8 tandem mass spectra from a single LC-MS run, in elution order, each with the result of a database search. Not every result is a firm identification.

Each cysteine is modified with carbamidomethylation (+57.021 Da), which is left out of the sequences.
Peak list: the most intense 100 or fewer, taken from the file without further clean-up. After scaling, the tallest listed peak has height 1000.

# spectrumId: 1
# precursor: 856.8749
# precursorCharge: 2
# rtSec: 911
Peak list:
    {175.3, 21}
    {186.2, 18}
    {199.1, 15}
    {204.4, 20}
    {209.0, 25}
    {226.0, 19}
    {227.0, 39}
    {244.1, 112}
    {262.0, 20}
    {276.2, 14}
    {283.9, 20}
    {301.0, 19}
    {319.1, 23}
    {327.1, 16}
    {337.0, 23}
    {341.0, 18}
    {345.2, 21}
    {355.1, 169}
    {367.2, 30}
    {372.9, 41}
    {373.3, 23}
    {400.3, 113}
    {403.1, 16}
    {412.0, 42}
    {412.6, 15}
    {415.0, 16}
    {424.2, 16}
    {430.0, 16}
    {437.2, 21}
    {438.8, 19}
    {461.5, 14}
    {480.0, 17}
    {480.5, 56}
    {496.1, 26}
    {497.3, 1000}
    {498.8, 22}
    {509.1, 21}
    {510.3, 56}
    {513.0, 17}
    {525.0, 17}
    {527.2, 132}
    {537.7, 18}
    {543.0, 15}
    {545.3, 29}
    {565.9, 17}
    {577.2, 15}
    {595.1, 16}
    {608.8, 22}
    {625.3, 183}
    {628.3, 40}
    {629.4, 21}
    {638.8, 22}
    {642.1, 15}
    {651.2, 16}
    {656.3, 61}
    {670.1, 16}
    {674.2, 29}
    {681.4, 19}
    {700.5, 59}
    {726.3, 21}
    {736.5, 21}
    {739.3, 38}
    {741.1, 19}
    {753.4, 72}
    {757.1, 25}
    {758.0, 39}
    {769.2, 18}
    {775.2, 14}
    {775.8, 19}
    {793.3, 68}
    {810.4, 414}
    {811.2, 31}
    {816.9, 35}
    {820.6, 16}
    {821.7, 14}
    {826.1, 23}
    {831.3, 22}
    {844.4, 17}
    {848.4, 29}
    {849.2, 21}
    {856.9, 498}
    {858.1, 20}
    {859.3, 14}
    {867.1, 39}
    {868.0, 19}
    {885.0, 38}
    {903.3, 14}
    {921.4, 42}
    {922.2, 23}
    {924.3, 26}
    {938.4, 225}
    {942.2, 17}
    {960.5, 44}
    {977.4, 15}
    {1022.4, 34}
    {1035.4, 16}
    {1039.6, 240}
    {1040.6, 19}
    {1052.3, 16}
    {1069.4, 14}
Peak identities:
b2: 244.1
a3: 345.2
b3-H2O: 355.1
y3: 400.3
y4: 497.3
b5-H2O: 527.2
b5: 545.3
y5: 625.3
b6-H2O: 656.3
b6: 674.2
y6: 753.4
y7-NH3: 793.3
y7: 810.4
y8-NH3: 921.4
y8: 938.4
b9: 960.5
y9: 1039.6
y9 M+1: 1040.6
Rank 1: ENQ(deam)GDETQGQQPPQR
P(correct): 90%
Lower-ranked matches: EN(deam)QGDETQGQQPPQR (confidence 10%)
The site of the modification is ambiguous.

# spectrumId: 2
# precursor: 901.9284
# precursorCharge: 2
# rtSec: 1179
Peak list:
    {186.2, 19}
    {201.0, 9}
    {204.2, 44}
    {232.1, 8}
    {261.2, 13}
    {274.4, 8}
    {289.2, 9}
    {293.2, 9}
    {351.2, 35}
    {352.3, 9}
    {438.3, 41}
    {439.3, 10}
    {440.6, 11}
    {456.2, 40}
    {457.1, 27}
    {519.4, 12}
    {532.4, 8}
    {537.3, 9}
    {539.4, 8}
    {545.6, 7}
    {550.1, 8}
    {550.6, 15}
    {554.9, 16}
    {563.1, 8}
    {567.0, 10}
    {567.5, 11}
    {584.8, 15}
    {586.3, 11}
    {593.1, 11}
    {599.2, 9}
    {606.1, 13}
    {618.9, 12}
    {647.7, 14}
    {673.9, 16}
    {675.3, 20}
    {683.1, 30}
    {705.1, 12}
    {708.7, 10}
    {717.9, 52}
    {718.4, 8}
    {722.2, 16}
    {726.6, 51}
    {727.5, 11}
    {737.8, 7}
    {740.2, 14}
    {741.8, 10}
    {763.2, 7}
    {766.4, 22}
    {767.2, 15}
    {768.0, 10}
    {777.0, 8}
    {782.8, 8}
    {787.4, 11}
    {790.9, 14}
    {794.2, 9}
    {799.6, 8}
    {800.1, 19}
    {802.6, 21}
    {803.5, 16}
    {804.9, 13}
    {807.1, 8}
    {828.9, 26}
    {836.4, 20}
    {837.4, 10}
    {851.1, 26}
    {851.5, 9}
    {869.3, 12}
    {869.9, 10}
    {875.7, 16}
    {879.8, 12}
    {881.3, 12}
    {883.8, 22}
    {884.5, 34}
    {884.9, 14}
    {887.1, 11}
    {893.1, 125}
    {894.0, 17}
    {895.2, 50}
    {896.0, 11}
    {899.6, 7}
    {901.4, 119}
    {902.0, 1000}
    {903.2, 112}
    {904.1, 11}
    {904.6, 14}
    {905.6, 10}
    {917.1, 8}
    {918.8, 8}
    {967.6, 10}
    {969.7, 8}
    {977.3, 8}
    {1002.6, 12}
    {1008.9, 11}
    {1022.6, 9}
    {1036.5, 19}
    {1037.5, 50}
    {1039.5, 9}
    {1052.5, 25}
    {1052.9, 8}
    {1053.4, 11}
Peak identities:
y2-H2O: 186.2
y2: 204.2
y3: 351.2
y3 M+1: 352.3
y4: 438.3
b4: 456.2
b13 2+: 726.6
y7: 766.4
b7: 836.4
b7 M+1: 837.4
y8: 895.2
b9: 1036.5
Rank 1: RAIDEHNAEAQESFGK via the M+1 peak
P(correct): 95%

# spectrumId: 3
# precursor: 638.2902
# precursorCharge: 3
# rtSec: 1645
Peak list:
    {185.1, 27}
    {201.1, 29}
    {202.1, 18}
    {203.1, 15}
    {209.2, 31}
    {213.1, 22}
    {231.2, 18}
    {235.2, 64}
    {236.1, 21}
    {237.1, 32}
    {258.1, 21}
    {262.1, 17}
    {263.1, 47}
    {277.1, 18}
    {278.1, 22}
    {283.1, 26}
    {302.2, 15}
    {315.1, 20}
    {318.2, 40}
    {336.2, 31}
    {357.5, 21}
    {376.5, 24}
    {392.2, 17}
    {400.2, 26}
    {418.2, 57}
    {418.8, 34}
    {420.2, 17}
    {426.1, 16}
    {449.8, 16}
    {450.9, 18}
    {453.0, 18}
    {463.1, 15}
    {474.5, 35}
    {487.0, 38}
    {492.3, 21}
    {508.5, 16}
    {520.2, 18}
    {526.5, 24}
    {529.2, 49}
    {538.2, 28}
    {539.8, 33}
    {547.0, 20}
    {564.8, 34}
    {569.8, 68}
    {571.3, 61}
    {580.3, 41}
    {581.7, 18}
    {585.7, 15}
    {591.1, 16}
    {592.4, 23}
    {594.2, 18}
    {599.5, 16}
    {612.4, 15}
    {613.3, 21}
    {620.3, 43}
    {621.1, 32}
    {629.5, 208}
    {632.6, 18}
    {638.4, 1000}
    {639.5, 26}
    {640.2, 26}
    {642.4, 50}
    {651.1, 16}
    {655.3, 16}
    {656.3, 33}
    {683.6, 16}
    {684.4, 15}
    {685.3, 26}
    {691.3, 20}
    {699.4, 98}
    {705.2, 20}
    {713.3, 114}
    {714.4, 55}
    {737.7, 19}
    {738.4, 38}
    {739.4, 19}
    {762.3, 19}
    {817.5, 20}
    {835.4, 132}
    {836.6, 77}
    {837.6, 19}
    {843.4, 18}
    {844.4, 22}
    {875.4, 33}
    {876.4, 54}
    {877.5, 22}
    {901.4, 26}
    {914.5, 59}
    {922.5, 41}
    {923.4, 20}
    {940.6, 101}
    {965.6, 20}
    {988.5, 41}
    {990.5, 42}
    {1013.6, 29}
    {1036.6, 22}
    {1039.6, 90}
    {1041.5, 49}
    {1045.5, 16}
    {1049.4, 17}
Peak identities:
y2: 262.1
b4: 400.2
y4: 420.2
b5: 529.2
y5: 580.3
b6: 642.4
y13-H2O 2+: 683.6
b7: 713.3
b7 M+1: 714.4
y7: 738.4
y7 M+1: 739.4
y8: 835.4
y8 M+1: 836.6
b8: 876.4
b8 M+1: 877.5
y9: 922.5
y9 M+1: 923.4
b9: 990.5
y10: 1036.6
Rank 1: RAGDELAYNSPSACASSR via the M+1 peak
P(correct): 90%
Lower-ranked matches: RAGDELAYN(deam)SPSACASSR (confidence 10%)
Either deamidation, or the instrument picked a heavier isotope.

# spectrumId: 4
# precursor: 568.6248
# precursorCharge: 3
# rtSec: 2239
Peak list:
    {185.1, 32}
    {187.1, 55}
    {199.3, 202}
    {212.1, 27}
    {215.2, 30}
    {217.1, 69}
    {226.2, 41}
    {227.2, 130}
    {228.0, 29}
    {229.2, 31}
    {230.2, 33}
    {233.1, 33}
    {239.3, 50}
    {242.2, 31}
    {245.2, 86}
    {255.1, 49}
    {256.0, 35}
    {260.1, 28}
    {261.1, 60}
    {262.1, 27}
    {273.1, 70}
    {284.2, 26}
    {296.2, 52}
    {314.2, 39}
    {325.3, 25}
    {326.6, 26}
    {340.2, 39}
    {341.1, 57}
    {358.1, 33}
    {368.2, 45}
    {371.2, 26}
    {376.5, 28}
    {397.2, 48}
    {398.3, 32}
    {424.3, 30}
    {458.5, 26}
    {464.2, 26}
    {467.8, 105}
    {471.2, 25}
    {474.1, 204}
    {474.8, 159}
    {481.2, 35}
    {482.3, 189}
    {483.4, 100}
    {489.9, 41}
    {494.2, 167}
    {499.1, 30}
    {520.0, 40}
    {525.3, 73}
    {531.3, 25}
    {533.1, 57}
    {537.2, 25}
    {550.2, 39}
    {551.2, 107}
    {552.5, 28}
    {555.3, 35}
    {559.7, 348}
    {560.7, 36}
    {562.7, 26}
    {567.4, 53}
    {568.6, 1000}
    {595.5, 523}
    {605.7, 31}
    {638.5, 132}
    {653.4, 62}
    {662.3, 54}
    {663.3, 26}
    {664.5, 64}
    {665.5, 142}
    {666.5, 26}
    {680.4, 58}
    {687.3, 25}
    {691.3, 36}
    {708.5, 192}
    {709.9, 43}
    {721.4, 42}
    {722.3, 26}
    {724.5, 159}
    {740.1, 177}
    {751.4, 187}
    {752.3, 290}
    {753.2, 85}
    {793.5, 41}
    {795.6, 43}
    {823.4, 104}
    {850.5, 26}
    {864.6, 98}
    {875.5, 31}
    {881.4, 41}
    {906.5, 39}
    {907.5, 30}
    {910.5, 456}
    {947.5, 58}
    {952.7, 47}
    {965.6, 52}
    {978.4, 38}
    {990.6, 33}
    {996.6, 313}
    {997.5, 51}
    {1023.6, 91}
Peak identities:
y3 2+: 199.3
b2-NH3: 239.3
a3: 325.3
y3: 397.2
b8-H2O 2+: 467.8
b4: 482.3
y4: 494.2
y10 2+: 555.3
b5: 595.5
y6: 665.5
y6 M+1: 666.5
b6: 708.5
y7: 752.3
y7 M+1: 753.2
b7: 823.4
y8: 881.4
b8: 952.7
y9: 996.6
y9 M+1: 997.5
Rank 1: VRPEIIN(deam)ESGNPSYK
P(correct): 98%

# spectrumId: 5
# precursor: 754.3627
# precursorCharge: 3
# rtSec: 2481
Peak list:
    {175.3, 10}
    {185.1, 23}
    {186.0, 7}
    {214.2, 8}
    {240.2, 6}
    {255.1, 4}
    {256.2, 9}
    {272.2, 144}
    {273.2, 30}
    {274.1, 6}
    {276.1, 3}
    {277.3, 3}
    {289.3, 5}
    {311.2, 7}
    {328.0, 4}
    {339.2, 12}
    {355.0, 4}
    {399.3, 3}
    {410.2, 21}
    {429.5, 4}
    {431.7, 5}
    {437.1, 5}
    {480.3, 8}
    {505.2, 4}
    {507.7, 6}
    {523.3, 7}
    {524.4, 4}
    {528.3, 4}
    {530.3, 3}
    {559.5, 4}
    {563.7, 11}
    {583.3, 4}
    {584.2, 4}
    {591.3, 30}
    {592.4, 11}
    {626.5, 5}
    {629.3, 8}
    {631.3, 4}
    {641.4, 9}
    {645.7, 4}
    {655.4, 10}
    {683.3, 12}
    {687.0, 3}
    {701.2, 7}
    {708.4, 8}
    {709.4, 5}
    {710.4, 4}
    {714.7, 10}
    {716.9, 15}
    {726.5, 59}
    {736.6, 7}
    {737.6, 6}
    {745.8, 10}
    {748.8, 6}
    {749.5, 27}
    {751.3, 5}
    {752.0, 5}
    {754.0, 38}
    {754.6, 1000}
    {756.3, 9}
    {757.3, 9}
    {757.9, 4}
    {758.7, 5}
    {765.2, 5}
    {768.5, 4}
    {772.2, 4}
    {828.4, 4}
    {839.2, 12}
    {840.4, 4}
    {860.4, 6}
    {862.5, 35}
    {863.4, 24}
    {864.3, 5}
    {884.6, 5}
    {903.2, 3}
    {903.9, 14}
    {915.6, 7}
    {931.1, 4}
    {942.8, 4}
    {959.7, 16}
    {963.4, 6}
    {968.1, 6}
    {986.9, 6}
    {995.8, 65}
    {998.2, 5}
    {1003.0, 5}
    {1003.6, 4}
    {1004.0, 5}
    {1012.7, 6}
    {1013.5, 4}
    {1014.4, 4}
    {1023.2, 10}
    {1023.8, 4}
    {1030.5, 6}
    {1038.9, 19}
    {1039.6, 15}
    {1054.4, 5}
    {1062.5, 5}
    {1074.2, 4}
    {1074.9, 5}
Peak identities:
b2: 185.1
b3: 256.2
y2: 272.2
y6: 708.4
y19 3+: 716.9
y14 2+: 839.2
y8: 862.5
y8 M+1: 863.4
y15 2+: 903.9
b18 2+: 995.8
y18 2+: 1038.9
Rank 1: LAAAEQYHQ(deam)ILCPGPSHDPR
P(correct): 85%
Lower-ranked matches: LAAAEQ(deam)YHQILCPGPSHDPR (confidence 10%)
The site of the modification is ambiguous.

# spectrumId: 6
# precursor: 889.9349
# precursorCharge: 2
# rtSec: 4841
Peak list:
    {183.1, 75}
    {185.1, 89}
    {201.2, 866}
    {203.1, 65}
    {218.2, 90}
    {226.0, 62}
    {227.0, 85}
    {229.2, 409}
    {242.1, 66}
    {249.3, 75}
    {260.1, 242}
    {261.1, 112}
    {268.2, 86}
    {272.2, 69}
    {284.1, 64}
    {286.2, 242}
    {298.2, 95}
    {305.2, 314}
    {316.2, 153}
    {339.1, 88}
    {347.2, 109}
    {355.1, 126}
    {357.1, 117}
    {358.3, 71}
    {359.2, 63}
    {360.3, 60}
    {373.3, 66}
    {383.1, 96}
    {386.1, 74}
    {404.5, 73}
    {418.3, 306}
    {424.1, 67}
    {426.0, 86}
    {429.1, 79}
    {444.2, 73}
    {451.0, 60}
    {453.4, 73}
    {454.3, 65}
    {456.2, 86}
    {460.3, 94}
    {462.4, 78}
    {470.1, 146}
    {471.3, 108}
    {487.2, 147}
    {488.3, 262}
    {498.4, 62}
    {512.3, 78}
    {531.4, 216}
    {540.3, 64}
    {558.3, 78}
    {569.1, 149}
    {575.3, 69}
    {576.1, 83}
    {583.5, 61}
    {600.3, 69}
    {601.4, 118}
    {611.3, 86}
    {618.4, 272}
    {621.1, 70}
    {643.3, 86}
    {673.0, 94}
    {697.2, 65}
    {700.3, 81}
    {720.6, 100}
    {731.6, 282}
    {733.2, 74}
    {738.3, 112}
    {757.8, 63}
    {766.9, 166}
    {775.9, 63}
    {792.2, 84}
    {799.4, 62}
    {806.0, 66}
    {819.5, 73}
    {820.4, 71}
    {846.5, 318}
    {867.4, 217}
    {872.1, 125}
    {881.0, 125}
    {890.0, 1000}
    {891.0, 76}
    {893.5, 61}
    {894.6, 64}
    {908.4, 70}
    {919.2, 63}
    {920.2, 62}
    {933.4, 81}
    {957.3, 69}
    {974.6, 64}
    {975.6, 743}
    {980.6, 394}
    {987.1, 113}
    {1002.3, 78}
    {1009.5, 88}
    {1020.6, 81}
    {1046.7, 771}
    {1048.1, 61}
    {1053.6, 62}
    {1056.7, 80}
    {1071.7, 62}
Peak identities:
a2: 201.2
y2: 218.2
b2: 229.2
b3-H2O: 298.2
y3: 305.2
b3: 316.2
b4-H2O: 355.1
b4: 373.3
y4: 418.3
a5: 460.3
b5 or y9 2+: 488.3
y5: 531.4
b6: 575.3
y6-NH3: 601.4
y6: 618.4
y7: 731.6
y16 2+: 775.9
y8: 846.5
precursor-H2O 2+: 881.0
b10: 933.4
y9: 975.6
y10: 1046.7
Rank 1: DLSGDSGTAEDLSLLSAK
P(correct): 99%

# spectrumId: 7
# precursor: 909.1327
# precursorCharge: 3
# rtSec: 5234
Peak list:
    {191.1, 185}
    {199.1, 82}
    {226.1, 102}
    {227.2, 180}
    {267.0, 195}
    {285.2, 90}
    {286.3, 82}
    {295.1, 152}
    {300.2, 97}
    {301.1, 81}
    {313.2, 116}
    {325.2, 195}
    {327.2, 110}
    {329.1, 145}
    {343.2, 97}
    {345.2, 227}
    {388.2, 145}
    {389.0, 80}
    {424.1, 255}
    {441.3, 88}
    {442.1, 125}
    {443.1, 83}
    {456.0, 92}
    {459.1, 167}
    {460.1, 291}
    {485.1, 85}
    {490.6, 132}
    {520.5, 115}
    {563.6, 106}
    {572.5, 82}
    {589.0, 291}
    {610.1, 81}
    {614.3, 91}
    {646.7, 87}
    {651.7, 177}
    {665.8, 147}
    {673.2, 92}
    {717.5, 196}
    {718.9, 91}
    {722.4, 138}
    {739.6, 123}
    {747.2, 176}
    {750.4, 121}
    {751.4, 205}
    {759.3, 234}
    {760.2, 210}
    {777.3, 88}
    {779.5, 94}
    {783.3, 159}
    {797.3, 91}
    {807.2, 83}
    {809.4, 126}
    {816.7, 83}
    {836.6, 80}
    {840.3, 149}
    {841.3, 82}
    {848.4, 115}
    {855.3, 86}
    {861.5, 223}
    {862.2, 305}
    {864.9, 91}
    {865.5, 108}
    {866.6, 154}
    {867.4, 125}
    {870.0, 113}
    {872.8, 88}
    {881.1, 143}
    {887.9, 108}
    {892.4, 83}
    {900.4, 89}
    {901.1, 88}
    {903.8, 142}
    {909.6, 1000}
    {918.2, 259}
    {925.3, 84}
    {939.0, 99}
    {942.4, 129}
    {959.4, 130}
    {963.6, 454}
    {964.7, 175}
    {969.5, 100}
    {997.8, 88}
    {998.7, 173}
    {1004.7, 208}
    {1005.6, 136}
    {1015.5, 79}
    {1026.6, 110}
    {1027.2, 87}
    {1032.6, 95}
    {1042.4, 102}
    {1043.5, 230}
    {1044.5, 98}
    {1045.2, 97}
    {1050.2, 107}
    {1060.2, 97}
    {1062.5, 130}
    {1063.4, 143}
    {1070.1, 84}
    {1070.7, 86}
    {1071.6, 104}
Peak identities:
y3: 345.2
b4: 388.2
b5: 459.1
y4: 460.1
y5: 589.0
y13 2+: 759.3
b8: 783.3
y7: 862.2
y8: 963.6
y8 M+1: 964.7
y9: 1062.5
Rank 1: STQAAPQVVLNVPETQVTCLEN(deam)GLR
P(correct): 98%

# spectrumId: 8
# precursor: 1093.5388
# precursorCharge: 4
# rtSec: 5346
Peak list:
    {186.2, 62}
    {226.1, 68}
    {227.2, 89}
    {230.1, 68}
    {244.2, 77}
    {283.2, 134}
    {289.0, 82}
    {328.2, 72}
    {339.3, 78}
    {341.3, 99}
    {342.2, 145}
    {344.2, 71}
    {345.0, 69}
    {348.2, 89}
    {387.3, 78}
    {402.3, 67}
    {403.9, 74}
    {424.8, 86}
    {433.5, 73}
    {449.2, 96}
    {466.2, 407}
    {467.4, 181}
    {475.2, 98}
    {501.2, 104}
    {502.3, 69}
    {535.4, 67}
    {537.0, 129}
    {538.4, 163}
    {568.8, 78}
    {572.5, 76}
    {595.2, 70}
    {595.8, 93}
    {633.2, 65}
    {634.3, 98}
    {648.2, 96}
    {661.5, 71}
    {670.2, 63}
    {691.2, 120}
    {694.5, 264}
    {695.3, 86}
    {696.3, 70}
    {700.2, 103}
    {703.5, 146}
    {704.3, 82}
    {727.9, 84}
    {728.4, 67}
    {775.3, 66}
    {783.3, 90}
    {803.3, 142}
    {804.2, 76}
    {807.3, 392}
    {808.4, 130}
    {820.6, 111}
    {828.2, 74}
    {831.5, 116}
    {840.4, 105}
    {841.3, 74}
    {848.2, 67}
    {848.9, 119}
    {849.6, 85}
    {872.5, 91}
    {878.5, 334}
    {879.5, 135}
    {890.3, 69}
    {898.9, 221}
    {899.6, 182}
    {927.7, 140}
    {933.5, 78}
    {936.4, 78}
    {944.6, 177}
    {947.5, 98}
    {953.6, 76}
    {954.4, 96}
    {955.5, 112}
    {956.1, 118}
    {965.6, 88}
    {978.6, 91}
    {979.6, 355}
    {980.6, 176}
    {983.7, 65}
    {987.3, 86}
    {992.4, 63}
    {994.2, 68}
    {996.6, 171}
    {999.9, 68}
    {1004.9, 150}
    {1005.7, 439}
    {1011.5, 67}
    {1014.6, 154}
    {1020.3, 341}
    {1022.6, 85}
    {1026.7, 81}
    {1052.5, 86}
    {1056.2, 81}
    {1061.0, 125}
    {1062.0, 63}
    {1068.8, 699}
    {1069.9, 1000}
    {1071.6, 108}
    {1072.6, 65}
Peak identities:
b3: 341.3
y4: 466.2
y5: 595.2
y6: 694.5
y6 M+1: 695.3
b6: 703.5
y7: 807.3
y7 M+1: 808.4
b13 2+: 820.6
b7: 840.4
b7 M+1: 841.3
b14 2+: 848.9
y8: 878.5
y8 M+1: 879.5
b8: 953.6
b16 2+: 955.5
y9: 979.6
y9 M+1: 980.6
y19 2+: 987.3
b27 3+ or y28-H2O 3+: 1020.3
y20 2+: 1068.8
Rank 1: RALQAYHLDPQCWGVNVQPYSGSPANFAVYTALVEPHGR via the M+2 peak
P(correct): 35%
Lower-ranked matches: RALQAYHLDPQ(deam)CWGVNVQPYSGSPANFAVYTALVEPHGR via the M+1 peak (confidence 20%); RALQ(deam)AYHLDPQCWGVNVQPYSGSPANFAVYTALVEPHGR via the M+1 peak (confidence 10%); RALQAYHLDPQCWGVNVQPYSGSPAN(deam)FAVYTALVEPHGR via the M+1 peak (confidence 10%)
Either deamidation, or the instrument picked a heavier isotope.

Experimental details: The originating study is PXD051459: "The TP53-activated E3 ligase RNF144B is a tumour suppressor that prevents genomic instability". Organism of origin: Mus musculus. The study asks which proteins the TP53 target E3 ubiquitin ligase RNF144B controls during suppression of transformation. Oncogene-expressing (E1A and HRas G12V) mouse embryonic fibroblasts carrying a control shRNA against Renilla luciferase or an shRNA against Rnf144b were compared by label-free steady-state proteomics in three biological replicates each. Sample details: material: oncogene-expressing (E1A, HRas G12V) mouse embryonic fibroblasts; genotype: Rnf144b knockdown (shRNA); medium: DMEM with 10% FBS. Proteins were digested with trypsin. For these measurements the instrument was Orbitrap Eclipse and fragmentation was done by HCD. Fragment m/z values are accurate only to about 0.5.